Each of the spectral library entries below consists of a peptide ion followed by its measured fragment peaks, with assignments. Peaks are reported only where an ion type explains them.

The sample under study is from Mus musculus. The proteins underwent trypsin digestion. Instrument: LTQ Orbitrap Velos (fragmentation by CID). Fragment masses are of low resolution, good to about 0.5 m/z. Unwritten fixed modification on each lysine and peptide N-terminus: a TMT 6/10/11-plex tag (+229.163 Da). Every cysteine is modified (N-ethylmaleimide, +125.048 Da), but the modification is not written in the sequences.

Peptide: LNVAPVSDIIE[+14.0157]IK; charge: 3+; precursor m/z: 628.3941
373.36 <42> "y4^2"
376.27 <519> "y1"
377.24 <40> "y1 isotope"
412.33 <29> "b6^2"
489.35 <369> "y2"
490.33 <56> "y2 isotope"
504.25 <56> "b8-H2O^2"
513.42 <174> "b8^2"
570.00 <644> "b9^2"
599.40 <35> "a4"
610.35 <67> "b4-NH3"
614.32 <83> "y3-H2O"
632.40 <52> "y3"
698.10 <999> "b11^2"
745.49 <185> "y4"
746.49 <37> "y4 isotope"
754.42 <683> "b12^2"
823.47 <29> "b6"
1025.49 <199> "b8"
1026.53 <40> "b8 isotope"
1138.54 <92> "b9"
1139.61 <22> "b9 isotope"
1251.62 <36> "b10"
Estimated probability: 90%